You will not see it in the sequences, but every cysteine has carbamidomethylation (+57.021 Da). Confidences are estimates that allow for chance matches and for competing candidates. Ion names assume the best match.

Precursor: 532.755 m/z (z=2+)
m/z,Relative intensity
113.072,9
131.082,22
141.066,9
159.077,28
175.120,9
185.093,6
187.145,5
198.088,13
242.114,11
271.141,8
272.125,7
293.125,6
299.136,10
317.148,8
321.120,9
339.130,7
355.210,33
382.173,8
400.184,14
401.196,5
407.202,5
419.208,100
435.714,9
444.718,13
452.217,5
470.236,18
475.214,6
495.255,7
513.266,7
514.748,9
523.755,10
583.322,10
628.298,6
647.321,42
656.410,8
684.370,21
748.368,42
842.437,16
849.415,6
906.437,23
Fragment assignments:
- 175.120: y1
- 419.208: y3
- 647.321: y5
- 748.368: y6
- 849.415: y7
- 906.437: y8
- 159.077: b2
- 317.148: b4
- 355.210: y3-CH4SO
- 401.196: y3-H2O
- 470.236: y4-CH4SO
- 583.322: y5-CH4SO
- 684.370: y6-CH4SO
- 842.437: y8-CH4SO
- 444.718: y8-H2O++
- 141.066: b2-H2O
- 198.088: b3-H2O
- 299.136: b4-H2O
- 400.184: b5-H2O
- 513.266: b6-H2O
- 628.298: b7-H2O
- 131.082: a2
- 523.755: parent-H2O++
Top hit: GTGTTLDPM(ox)R (0.99)
Modified residues: oxidation on M9
Calculated mass: 1063.4968 Da
Matched intensity: 79%
Protein's organism: Homo sapiens
Observed mass: 1063.495 Da
Order taken from the database: G1-T2, L6-D7, P8-M9

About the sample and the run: Source organism: Homo sapiens. Protease for the digest: trypsin. The spectra were recorded with HCD fragmentation.